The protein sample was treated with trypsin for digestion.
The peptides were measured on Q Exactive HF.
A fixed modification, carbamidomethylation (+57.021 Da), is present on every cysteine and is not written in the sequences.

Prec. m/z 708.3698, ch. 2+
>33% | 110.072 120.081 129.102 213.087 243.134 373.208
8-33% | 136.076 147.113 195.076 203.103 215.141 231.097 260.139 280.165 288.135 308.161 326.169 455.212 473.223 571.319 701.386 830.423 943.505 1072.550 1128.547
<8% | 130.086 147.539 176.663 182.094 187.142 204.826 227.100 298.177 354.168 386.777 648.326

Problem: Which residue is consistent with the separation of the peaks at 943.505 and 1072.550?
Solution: The gap is 129.045, which matches glutamate (E), residue mass 129.043.

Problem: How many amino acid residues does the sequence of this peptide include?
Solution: Its length is 12 residues.

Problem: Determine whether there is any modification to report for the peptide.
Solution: None to report.

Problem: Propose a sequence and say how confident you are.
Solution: ETIEIETQVPEK - 99%

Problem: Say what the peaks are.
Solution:
373.21  y3+
129.10  y1-H2O+
213.09  b2-H2O+
243.13  internal IE
147.11  y1+
830.42  y7+
701.39  y6+
943.51  y8+
231.10  b2+
326.17  b3-H2O+
473.22  b4+
455.21  b4-H2O+
203.10  a2+
1072.55  y9+
215.14  internal TI
130.09  y1-NH3+
187.14  internal TI-CO

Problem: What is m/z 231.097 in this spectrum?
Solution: Ion: b2+. m/z: 231.097. Corresponds to the first 2 residues (ET), charge 1+.

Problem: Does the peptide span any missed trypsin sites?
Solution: No missed cleavages.

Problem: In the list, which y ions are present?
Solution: y1, y3, y6, y7, y8 and y9.